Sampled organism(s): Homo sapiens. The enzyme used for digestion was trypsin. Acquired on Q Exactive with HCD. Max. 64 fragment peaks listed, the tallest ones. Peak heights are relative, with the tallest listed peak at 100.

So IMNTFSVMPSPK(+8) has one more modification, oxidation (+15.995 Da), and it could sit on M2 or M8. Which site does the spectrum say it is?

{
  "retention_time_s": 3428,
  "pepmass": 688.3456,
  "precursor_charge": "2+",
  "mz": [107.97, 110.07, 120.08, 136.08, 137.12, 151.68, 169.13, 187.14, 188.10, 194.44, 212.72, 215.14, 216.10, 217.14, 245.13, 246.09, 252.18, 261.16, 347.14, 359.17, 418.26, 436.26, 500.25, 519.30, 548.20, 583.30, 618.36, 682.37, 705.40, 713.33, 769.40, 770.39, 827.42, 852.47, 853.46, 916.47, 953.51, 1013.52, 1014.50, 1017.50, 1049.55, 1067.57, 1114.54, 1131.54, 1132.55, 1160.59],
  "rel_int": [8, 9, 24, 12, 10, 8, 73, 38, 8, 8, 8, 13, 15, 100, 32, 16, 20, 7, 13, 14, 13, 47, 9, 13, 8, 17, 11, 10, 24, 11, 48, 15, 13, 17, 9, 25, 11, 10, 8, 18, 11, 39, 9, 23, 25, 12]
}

Fits M8, not M2: b2 at 245.13, y7 at 769.40 and y8 at 916.47. The site is M8, and the peptide is written IMNTFSVM(ox)PSPK(+8).

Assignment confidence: 99%
Fragment annotation: 120.08 Imm-F, 137.12 y1-18, 188.10 NT-28 internal, 216.10 NT internal, 217.14 a2, 245.13 b2, 246.09 MN internal, 252.18 y2, 347.14 MNT internal, 359.17 b3, 418.26 y4-18, 436.26 y4, 500.25 y9-18(2+), 519.30 y5-64, 583.30 y5, 682.37 y6, 705.40 y7-64, 769.40 y7, 852.47 y8-64, 916.47 y8, 953.51 y9-64